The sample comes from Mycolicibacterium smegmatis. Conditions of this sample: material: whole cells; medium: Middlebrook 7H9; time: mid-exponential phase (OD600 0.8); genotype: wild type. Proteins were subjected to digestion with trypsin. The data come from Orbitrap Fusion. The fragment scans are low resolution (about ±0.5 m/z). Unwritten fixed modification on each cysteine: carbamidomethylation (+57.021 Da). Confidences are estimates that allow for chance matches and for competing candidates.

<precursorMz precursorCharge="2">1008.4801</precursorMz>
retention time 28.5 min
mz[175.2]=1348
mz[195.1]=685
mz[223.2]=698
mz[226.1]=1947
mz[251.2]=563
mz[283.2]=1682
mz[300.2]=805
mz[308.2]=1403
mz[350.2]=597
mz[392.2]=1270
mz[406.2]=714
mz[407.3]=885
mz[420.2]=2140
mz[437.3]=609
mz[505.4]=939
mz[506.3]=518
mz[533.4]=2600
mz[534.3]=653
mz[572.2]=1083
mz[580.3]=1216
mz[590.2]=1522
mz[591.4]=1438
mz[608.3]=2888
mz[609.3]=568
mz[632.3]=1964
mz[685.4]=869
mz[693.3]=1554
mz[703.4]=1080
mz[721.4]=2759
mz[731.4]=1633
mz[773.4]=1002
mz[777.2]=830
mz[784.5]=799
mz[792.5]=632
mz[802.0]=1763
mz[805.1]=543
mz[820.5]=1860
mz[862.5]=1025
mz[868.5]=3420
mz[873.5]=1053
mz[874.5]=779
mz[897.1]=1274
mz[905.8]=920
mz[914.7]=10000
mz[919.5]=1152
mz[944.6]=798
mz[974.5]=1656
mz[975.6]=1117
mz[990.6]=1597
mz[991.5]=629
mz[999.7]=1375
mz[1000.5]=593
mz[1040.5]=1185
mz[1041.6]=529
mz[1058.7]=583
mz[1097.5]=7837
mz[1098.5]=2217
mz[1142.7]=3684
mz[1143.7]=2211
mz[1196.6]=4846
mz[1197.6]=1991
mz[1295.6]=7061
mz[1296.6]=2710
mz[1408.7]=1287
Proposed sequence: STPQGHIVVGGDNYGQGSSR
Confidence in the match: 99%
Runners-up: none found
PTMs: none
Chemical formula: C83H130N28O31
Calculated monoisotopic mass: 2014.9457 Da
Mass error: -0.0 ppm
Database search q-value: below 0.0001
Protein's organism: Mycolicibacterium smegmatis
Neutral mass: 2014.946 Da
Ion assignments:
175.2	y1
406.2	y4
534.3	y5
580.3	a6
590.2	b6-H2O
608.3	b6
609.3	b6 iso1
693.3	a7
703.4	b7-H2O
721.4	b7
773.4	y15^2+
792.5	a8
802.0	y16^2+
820.5	b8
868.5	y8
914.7	y18^2+
919.5	b9
999.7	prec-H2O^2+
1040.5	y10
1041.6	y10 iso1
1097.5	y11
1098.5	y11 iso1
1196.6	y12
1197.6	y12 iso1
1295.6	y13
1296.6	y13 iso1
1408.7	y14